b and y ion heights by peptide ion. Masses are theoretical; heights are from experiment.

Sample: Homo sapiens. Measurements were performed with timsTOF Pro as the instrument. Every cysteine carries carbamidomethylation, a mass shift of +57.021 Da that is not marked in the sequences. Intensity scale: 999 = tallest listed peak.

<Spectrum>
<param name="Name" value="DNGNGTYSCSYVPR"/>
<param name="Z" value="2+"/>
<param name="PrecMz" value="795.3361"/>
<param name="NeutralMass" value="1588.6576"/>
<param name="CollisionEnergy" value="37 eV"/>
<mz>272.172 371.240 621.336 781.366 868.398 1031.462 1132.509 1189.531</mz>
<int>918 577 195 374 999 560 447 569</int>
<assignment>"y_2" "y_3" "y_5" "y_6" "y_7" "y_8" "y_9" "y_10"</assignment>
</Spectrum>

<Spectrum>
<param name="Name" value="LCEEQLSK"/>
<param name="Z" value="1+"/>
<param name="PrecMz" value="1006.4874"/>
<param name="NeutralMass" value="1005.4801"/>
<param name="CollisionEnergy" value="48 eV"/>
<mz>403.165 475.287 532.207 604.330 860.382</mz>
<int>810 999 820 831 652</int>
<assignment>"b_3" "y_4" "b_4" "y_5" "b_7"</assignment>
</Spectrum>

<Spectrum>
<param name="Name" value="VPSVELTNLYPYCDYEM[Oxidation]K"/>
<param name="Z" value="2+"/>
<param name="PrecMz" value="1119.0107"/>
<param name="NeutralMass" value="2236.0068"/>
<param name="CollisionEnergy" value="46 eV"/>
<mz>423.191 586.254 701.281 726.403 840.446 953.530 1116.594 1121.428</mz>
<int>947 666 666 749 884 677 552 999</int>
<assignment>"y_3" "y_4" "y_5" "b_7" "b_8" "b_9" "b_10" "y_8"</assignment>
</Spectrum>

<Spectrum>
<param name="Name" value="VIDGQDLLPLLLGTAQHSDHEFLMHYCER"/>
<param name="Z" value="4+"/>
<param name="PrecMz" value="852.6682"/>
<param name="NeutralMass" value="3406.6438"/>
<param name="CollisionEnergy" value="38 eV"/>
<mz>304.162 513.267 627.255 628.294 741.378 764.314 854.462 880.867 895.355 944.896 1008.439 1059.449 1115.991 1155.507 1172.534 1177.683 1200.613 1277.602 1284.550 1334.144 1421.609</mz>
<int>486 999 519 795 355 421 381 513 460 618 421 690 664 552 651 532 440 493 184 743 348</int>
<assignment>"y_2" "b_5" "y_4" "b_6" "b_7" "y_5" "b_8" "y_13^2" "y_6" "y_14^2" "y_7" "y_17^2" "y_18^2" "y_8" "y_19^2" "b_11" "b_22^2" "y_21^2" "y_9" "y_22^2" "y_10"</assignment>
</Spectrum>

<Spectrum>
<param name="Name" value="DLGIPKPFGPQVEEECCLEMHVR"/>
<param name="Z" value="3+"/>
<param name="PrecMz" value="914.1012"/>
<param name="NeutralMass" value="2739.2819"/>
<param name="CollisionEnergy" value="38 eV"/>
<mz>286.140 399.224 542.287 552.741 617.262 671.329 681.784 784.413 936.906 944.444 978.945 1010.440 1058.966 1104.475 1150.625 1171.540 1233.517 1249.694</mz>
<int>827 872 380 850 999 410 328 470 492 716 783 611 753 268 753 67 67 186</int>
<assignment>"b_3" "b_4" "y_4" "y_8^2" "y_9^2" "y_5" "y_10^2" "y_6" "y_15^2" "y_7" "b_17^2" "y_16^2" "y_17^2" "y_8" "b_11" "y_19^2" "y_9" "b_12"</assignment>
</Spectrum>

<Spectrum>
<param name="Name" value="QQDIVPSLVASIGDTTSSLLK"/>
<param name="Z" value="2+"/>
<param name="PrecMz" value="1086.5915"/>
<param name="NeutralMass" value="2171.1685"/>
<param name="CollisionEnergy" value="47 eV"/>
<mz>372.151 460.313 485.235 584.304 648.393 681.357 749.440 768.389 864.467 881.473 921.489 980.541 1034.573 1051.578 1121.605 1138.610 1192.642 1251.694 1291.710 1404.794 1491.826 1588.879</mz>
<int>471 263 246 999 260 195 349 246 217 227 190 225 214 160 62 347 179 195 214 119 254 244</int>
<assignment>"b_3" "y_4" "b_4" "b_5" "y_6" "b_6" "y_7" "b_7" "y_8" "b_8" "y_9" "b_9" "y_10" "b_10" "y_11" "b_11" "y_12" "b_12" "y_13" "y_14" "y_15" "y_16"</assignment>
</Spectrum>

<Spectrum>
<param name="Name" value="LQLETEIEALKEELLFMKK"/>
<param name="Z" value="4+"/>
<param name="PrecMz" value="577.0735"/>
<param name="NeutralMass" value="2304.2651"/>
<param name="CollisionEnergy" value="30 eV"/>
<mz>242.150 275.208 355.234 406.248 484.277 553.317 583.336 639.878 666.401 675.397 699.380 714.367 739.918 779.485 820.443 860.981 908.527 911.505 1037.570 1165.665 1478.829</mz>
<int>711 350 387 513 591 989 398 596 559 413 471 282 999 680 586 424 251 601 330 282 194</int>
<assignment>"b_2" "y_2" "b_3" "y_3" "b_4" "y_4" "y_9^2" "y_10^2" "y_5" "y_11^2" "b_12^2" "b_6" "y_12^2" "y_6" "b_14^2" "y_14^2" "y_7" "y_15^2" "y_8" "y_9" "y_12"</assignment>
</Spectrum>

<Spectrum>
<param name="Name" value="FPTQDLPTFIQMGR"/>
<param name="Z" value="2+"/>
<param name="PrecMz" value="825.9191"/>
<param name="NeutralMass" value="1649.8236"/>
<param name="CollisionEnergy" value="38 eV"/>
<mz>245.128 491.239 589.262 604.324 702.346 751.392 852.440 949.492 1062.576 1177.603 1305.662 1406.710</mz>
<int>827 582 655 410 648 675 377 999 245 377 549 404</int>
<assignment>"b_2" "y_4" "b_5" "y_5" "b_6" "y_6" "y_7" "y_8" "y_9" "y_10" "y_11" "y_12"</assignment>
</Spectrum>

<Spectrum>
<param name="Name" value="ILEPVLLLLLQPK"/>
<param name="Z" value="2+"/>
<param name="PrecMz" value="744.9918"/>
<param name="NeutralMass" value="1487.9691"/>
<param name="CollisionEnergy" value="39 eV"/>
<mz>372.224 485.308 598.392 665.423 711.476 778.507 824.560 891.591 937.644 1036.713 1133.766 1262.808</mz>
<int>968 666 426 465 999 403 488 976 496 736 333 651</int>
<assignment>"y_3" "y_4" "y_5" "b_6" "y_6" "b_7" "y_7" "b_8" "y_8" "y_9" "y_10" "y_11"</assignment>
</Spectrum>

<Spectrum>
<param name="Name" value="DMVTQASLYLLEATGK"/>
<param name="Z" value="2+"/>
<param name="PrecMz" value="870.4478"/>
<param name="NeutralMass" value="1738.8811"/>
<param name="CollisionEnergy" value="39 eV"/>
<mz>247.075 305.182 346.143 376.219 447.191 505.262 575.249 618.346 646.286 731.430 846.403 894.493 1007.577 1009.466 1094.609 1122.550 1165.646 1235.634 1293.705 1394.753</mz>
<int>838 355 952 543 731 711 483 818 557 999 677 537 402 288 617 235 845 342 375 516</int>
<assignment>"b_2" "y_3" "b_3" "y_4" "b_4" "y_5" "b_5" "y_6" "b_6" "y_7" "b_8" "y_8" "y_9" "b_9" "y_10" "b_10" "y_11" "b_11" "y_12" "y_13"</assignment>
</Spectrum>

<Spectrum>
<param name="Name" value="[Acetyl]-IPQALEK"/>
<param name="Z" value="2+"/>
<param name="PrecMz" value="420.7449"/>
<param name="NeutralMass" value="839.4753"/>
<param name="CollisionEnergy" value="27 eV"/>
<mz>276.155 381.213 389.239 452.250 565.334 694.377</mz>
<int>141 130 241 999 418 75</int>
<assignment>"y_2" "b_3" "y_3" "b_4" "b_5" "b_6"</assignment>
</Spectrum>

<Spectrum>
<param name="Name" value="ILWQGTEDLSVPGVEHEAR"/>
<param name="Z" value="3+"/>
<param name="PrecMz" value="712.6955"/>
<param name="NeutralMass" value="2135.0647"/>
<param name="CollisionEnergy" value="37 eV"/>
<mz>413.255 447.725 512.258 541.313 598.335 641.300 740.369 797.390 798.387 828.425 862.416 894.443 943.452 993.511 1011.998 1080.543 1143.568 1193.627 1308.654</mz>
<int>361 805 435 282 375 199 999 259 504 314 314 522 102 273 319 245 153 162 250</int>
<assignment>"b_3" "y_8^2" "y_4" "b_4" "b_5" "y_5" "y_6" "y_7" "y_15^2" "b_7" "y_16^2" "y_8" "b_8" "y_9" "y_18^2" "y_10" "b_10" "y_11" "y_12"</assignment>
</Spectrum>

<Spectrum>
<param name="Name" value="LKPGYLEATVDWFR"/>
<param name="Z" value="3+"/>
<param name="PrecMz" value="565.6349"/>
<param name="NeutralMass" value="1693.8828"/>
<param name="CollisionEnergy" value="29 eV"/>
<mz>242.186 322.187 361.685 396.261 412.208 487.271 508.267 559.324 623.294 650.322 672.408 687.359 722.362 727.359 791.407 801.451 823.410 872.488 894.447 973.535 1023.489 1072.604 1136.573 1187.631 1299.637 1356.658</mz>
<int>506 595 273 187 233 67 584 613 967 327 190 174 999 254 260 204 600 316 386 346 303 70 340 150 27 94</int>
<assignment>"b_2" "y_2" "y_5^2" "b_4" "y_6^2" "b_9^2" "y_3" "b_5" "y_4" "y_10^2" "b_6" "b_12^2" "y_5" "y_12^2" "y_13^2" "b_7" "y_6" "b_8" "y_7" "b_9" "y_8" "b_10" "y_9" "b_11" "y_10" "y_11"</assignment>
</Spectrum>